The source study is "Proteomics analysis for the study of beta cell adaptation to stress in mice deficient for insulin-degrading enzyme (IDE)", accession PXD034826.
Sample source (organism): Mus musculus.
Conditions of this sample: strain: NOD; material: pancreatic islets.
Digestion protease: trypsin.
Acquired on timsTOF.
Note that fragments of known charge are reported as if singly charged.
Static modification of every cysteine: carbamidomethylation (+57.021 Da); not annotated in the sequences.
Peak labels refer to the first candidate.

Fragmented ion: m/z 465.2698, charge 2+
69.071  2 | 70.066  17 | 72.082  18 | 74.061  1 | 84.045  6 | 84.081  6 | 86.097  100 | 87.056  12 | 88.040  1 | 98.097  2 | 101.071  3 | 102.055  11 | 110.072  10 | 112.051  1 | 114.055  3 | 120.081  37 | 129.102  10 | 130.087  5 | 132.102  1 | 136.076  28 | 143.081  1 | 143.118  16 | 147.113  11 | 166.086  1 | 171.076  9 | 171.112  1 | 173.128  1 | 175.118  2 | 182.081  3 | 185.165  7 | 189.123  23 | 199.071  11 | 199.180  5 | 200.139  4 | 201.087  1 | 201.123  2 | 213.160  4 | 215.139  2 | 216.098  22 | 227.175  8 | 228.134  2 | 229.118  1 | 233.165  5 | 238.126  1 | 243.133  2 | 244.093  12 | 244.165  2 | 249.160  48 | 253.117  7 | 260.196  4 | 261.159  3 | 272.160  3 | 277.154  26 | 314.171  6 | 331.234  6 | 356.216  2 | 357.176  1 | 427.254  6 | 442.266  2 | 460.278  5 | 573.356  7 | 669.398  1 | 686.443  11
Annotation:
  147.113 y1
  260.196 y2
  331.234 y3
  460.278 y4
  573.356 y5
  686.443 y6
  244.093 b2
  357.176 b3
  129.102 y1-H2O
  130.087 y1-NH3
  442.266 y4-H2O
  87.056 a1
  216.098 a2
  314.171 internal-LEA
  356.216 internal-ELL
  427.254 internal-LLEA
  84.045 imm E-H2O
  84.081 imm K-NH3
  86.097 imm L/I
  102.055 imm E
First choice: NELLEAIK (0.90)
Mods: none | Monoisotopic mass: 928.5229 Da | Error: +2.3 ppm | Share of listed intensity explained: 43% | Species: Mus musculus | Specificity: one end was not made by the enzyme